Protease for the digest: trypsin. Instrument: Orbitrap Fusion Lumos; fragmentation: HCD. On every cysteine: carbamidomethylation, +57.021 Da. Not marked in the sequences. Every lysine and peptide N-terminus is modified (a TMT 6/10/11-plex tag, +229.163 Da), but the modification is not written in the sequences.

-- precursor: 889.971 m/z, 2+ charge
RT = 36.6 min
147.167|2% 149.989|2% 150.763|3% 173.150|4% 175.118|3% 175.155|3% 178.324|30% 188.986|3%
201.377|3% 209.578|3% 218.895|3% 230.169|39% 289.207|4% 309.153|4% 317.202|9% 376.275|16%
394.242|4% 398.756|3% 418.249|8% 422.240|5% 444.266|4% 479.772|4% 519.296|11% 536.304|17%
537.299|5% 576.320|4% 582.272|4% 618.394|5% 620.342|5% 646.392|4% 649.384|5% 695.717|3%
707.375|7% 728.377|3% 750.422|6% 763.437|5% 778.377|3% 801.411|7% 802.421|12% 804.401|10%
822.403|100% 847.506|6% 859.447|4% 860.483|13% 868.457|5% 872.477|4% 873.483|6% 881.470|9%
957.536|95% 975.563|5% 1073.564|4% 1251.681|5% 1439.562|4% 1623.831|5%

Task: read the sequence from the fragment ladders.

Converting the precursor at m/z 889.971 (2+) to neutral mass gives 1777.927 Da.

Here is the y series, read from the C-terminus and starting from water plus a proton (19.018):
y1 376.275: +357.257 = K(+229.16)
y2 536.304: +160.029 = C(+57.02)
y3 649.384: +113.080 = L/I
y4 763.437: +114.053 = N
y5 860.483: +97.046 = P
y6 957.536: +97.053 = P
From the last y ion to the whole peptide (MH+): 821.40 = a gap (residues unknown)

Stepping through the b ions from the N-terminus, beginning from a proton (1.007):
b1 317.202: +316.195 = S with the terminal +229.16
b2 418.249: +101.047 = T
b3 519.296: +101.047 = T
b4 620.342: +101.046 = T
b5 707.375: +87.033 = S
b6 822.403: +115.028 = D

Record: peptide STTTSDPPNICK, matched; mass 1777.929 Da, calculated. The mass differences alone cannot distinguish L from I.

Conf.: 99%
Matched peaks:
| m/z | ion |
|---|---|
| 376.275 | y1 |
| 536.304 | y2 |
| 649.384 | y3 |
| 763.437 | y4 |
| 860.483 | y5 |
| 957.536 | y6 |
| 317.202 | b1 |
| 418.249 | b2 |
| 519.296 | b3 |
| 620.342 | b4 |
| 707.375 | b5 |
| 822.403 | b6 |
| 289.207 | a1 |
| 309.153 | internal PPN |
| 422.240 | internal PPNI |
| 582.272 | internal PPNIC |
| 230.169 | whole tag |